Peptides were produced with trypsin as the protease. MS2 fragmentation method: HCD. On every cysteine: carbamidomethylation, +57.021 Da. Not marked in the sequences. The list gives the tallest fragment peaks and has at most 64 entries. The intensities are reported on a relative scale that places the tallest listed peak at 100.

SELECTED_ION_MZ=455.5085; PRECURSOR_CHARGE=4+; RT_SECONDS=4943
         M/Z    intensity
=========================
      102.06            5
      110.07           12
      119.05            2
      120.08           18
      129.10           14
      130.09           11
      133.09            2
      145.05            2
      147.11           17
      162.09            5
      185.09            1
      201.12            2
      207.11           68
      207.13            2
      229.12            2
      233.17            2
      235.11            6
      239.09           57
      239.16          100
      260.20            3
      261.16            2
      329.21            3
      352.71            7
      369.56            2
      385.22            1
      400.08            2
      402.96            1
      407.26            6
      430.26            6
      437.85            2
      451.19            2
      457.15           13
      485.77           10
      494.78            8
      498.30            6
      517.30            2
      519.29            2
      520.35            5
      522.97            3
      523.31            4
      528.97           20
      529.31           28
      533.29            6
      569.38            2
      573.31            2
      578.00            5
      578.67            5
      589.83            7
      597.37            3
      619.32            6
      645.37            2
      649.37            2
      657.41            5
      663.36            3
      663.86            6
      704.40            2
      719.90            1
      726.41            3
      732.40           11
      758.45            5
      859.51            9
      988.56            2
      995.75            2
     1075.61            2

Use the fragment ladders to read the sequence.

Precursor m/z = 455.5085, charge = 4+, neutral mass = 1818.005 Da.

The y series is read from the C-terminus and starts from water plus a proton (19.018):
y1 147.11: +128.09 = K
y2 260.20: +113.09 = L/I
y3 407.26: +147.06 = F
y4 520.35: +113.09 = L/I
y5 657.41: +137.06 = H
y6 758.45: +101.04 = T
y7 859.51: +101.06 = T
y8 988.56: +129.05 = E
From: last y ion; to: whole peptide (MH+); difference: 830.45 = residues left unassigned

Beginning at a proton (1.007), read the b ions from the N-terminus:
b2 235.11: +234.10 = tentatively A + Y, or F + S, or H + P, order unknown
b? 619.32: +384.21 = residues left unassigned
b? 732.40: +113.08 = L/I

Across the two ladders, b 732.40 to the complement of y 988.56: 99.06 = V

So far the sequence reads [gap 234.10][gap 384.21]LVETTHLFLK, with masses in place of the unread parts. Leu and Ile weigh the same, so both are written L.

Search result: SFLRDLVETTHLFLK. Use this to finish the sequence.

234.10 Da is SF, whose residues add up to 234.100.
384.21 Da is LRD, whose residues add up to 384.212.
The peptide's calculated mass is 1818.004 Da.

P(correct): 0.99
Identified fragments: 102.06 = Imm-E; 110.07 = Imm-H; 120.08 = Imm-F; 129.10 = y1-H2O; 130.09 = y1-NH3; 147.11 = y1; 201.12 = DL-CO internal; 207.11 = a2; 229.12 = DL internal; 233.17 = FL-CO internal; 235.11 = b2; 260.20 = y2; 261.16 = FL internal; 329.21 = y5++; 385.22 = LRD internal; 407.26 = y3; 430.26 = y7++; 485.77 = y8-H2O++; 494.78 = y8++; 498.30 = LRDL internal; 520.35 = y4; 528.97 = y13+++; 529.31 = y13+++ iso1; 578.00 = y14+++; 619.32 = b5; 649.37 = y11-H2O++; 657.41 = y5; 732.40 = b6; 758.45 = y6; 859.51 = y7; 988.56 = y8